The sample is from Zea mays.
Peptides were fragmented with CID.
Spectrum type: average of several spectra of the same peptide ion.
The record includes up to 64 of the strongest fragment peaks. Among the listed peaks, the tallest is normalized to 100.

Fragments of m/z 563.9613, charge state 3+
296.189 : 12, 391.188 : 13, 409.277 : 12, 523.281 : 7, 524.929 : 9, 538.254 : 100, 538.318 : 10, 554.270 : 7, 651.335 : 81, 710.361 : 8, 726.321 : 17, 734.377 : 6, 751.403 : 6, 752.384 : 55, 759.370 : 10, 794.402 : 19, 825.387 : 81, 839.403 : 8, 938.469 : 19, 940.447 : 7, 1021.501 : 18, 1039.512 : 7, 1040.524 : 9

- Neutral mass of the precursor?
  It comes to 1688.862 Da, via (m/z − 1.00728) × 3.

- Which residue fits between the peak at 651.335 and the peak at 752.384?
  For a gap of 101.049, the match is threonine (T), with residue mass 101.048.

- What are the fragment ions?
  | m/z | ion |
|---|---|
| 391.188 | y3 +ESR |
| 538.254 | y4 +F |
| 651.335 | y5 +L |
| 752.384 | y6 +T |
| 296.189 | b3 +VPV |
| 409.277 | b4 +L |
| 538.318 | b5 +E |
| 710.361 | b7 +DG |
| 825.387 | b8 +D |
| 938.469 | b9 +L |
| 1039.512 | b10 +T |
| 734.377 | y6-18 |
| 1021.501 | b10-18 |
| 554.270 | PVLED internal |
| 1040.524 | b10+i |

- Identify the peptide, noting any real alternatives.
  VPVLEDGDLTLFESR
Confidence: 98%

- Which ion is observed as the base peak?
  m/z: 538.254 | Ion: y4 | Description: the last 4 residues (FESR), charge 1+

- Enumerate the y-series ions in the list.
  y3, y4, y5 and y6.

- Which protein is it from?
  Glutathione S-transferase 4 (GST4, P46420), residues 57 to 71.